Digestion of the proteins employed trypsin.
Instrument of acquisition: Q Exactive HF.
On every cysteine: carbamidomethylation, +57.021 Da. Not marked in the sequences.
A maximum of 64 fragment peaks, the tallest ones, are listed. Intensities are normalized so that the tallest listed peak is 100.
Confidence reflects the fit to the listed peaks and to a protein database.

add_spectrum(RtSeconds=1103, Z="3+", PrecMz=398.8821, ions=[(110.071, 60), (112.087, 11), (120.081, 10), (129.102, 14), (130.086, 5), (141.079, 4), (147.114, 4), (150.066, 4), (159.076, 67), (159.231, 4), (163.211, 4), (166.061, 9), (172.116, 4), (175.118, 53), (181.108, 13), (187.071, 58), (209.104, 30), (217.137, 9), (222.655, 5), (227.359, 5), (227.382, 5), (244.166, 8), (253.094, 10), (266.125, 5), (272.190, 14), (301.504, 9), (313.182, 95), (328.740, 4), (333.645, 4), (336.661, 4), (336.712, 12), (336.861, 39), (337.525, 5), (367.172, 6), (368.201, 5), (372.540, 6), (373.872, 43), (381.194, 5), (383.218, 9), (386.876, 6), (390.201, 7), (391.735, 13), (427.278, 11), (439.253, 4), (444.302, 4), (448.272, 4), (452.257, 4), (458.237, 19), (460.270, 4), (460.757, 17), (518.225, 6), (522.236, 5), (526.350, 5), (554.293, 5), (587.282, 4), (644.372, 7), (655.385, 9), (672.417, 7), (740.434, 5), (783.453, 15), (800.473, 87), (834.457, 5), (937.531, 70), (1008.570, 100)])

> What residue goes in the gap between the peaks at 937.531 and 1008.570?
Observed difference: 71.039. Matching residue: alanine (A). Residue mass: 71.037.

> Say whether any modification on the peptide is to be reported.
The answer is no.

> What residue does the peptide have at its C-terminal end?
Arginine, written R.

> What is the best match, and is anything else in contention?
{"GEAHQEVLRR": "99%"}

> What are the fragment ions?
[(175.118, "y1 +R"), (444.302, "y3 +LR"), (222.655, "y3++"), (272.190, "y4++ +V"), (672.417, "y5 +E"), (336.712, "y5++"), (800.473, "y6 +Q"), (937.531, "y7 +H"), (313.182, "y7+++"), (1008.570, "y8 +A"), (336.861, "y8+++"), (187.071, "b2 +GE"), (427.278, "y3-NH3"), (526.350, "y4-NH3"), (655.385, "y5-NH3"), (783.453, "y6-NH3"), (391.735, "y6-H2O++"), (460.757, "y7-NH3++"), (159.076, "a2"), (181.108, "AH-CO internal"), (209.104, "AH internal"), (266.125, "HQ internal"), (110.071, "H immonium"), (112.087, "R-NH3 immonium")]